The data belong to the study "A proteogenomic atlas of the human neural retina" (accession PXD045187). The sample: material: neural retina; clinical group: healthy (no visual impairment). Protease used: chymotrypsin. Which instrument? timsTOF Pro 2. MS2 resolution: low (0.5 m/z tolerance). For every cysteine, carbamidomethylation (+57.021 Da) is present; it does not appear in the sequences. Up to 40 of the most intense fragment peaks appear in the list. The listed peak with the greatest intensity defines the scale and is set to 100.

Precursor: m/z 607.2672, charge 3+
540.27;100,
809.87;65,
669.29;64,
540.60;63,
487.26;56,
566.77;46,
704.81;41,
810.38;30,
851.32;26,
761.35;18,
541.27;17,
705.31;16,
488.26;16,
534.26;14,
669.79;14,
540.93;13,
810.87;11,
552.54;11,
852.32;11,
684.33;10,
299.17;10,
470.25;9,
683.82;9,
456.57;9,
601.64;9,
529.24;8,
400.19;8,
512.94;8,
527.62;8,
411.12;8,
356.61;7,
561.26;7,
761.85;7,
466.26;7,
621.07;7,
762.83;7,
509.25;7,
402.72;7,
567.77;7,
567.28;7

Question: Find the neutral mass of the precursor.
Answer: The m/z less the proton mass (1.00728), all multiplied by 3, is 1818.780 Da.

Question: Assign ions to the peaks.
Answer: 299.17 [b3], 470.25 [y13 3+ or y4-NH3], 487.26 [y4], 488.26 [y4 iso1], 540.27 [y15 3+], 552.54 [b11 2+ or b16 3+], 621.07 [y11 2+], 669.29 [y12 2+], 704.81 [y13 2+], 761.35 [y14 2+], 809.87 [y15 2+]

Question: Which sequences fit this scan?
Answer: SNPLAPDGHDVDDPHSF
Reliability: confident

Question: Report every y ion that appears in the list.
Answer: y4, y11, y12, y13, y14 and y15.